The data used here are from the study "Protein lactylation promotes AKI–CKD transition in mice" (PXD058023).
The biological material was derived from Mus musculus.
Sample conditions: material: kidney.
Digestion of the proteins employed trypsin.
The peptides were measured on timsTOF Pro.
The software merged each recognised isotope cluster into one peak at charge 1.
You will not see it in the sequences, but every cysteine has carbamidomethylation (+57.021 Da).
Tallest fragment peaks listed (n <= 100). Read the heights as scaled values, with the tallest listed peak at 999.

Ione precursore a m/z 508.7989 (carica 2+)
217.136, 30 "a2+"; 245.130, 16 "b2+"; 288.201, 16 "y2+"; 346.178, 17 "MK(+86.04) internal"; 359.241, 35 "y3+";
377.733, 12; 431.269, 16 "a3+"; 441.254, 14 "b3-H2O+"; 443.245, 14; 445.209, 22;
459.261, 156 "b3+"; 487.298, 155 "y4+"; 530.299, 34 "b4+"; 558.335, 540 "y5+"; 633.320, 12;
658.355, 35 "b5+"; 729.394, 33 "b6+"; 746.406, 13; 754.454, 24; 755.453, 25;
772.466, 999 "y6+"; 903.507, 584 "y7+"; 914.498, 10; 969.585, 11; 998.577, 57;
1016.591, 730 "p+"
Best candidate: IMK(+86.04)AQALR - 90%
Error: -1.6 ppm; Intensity explained: 94%; Residues the ladder does not order: L7-R8